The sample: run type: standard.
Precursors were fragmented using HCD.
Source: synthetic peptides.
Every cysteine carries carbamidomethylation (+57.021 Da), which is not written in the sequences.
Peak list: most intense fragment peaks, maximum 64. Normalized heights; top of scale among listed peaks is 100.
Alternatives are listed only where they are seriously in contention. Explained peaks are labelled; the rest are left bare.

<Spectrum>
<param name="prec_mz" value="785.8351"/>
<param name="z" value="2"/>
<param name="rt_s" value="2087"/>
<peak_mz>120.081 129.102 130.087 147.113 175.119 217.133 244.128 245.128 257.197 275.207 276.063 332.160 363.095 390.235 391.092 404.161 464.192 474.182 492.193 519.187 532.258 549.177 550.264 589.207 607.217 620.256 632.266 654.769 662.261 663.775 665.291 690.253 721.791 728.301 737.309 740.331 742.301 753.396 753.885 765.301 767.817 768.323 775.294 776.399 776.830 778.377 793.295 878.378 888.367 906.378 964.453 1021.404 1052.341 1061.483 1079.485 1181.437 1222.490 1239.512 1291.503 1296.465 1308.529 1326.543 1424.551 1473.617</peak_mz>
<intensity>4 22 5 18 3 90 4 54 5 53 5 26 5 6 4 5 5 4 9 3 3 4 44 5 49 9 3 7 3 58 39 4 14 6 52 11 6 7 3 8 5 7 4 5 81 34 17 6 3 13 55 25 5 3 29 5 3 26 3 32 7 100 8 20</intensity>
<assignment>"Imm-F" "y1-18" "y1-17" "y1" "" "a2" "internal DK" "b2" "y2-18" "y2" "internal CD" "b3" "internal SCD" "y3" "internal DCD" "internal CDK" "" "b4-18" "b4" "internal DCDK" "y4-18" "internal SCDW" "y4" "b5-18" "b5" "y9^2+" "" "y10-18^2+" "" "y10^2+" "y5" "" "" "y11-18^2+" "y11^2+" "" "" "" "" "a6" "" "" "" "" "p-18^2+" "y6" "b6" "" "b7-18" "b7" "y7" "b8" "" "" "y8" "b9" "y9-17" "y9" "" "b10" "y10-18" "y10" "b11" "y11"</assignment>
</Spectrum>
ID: PFSCDWLDCDKK
ID confidence: very high
Elemental formula: C68H99N17O22S2
Monoisotopic mass: 1569.6592 Da
Mass error: -2.3 ppm
Bonds covered: 11 of 11
Stretches of unproven order: none